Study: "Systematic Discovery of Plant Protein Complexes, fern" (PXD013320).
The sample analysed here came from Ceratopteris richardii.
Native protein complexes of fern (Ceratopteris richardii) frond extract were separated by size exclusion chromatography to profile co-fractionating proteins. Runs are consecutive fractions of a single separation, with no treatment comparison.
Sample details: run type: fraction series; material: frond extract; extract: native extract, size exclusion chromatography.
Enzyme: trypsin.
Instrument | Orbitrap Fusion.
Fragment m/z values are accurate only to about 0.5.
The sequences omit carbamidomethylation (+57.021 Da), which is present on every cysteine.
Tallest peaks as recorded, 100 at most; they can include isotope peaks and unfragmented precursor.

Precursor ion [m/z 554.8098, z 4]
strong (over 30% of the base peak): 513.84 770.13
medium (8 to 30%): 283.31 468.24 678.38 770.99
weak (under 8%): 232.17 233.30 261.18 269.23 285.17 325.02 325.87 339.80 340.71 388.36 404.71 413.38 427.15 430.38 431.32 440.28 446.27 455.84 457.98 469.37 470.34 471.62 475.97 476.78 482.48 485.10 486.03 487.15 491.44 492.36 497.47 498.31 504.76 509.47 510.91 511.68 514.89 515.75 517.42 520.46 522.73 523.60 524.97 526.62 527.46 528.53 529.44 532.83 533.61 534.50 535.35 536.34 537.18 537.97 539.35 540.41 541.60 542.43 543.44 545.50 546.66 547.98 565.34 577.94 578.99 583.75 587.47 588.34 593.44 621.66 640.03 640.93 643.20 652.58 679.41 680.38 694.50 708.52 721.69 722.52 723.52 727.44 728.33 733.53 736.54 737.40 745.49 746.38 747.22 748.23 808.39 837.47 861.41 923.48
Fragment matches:
b5++: 283.31
b6++: 339.80
b7++: 388.36
b4+: 468.24
b4+ isotope: 469.37
y14+++: 513.84
b10++: 546.66
y12++: 640.03
b6+: 678.38
y14++: 770.13
Peptide call: DRPVPIPYPGVQVTNISHVK
Reliability: 90%
Modifications: none | Chemical formula: C101H162N28O28 | Calculated mass: 2215.2113 Da | Precursor error: -0.6 ppm | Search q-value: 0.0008 | Organism: Ceratopteris richardii | Order not shown by the fragments: D1-V4, P9-G10, V11-K20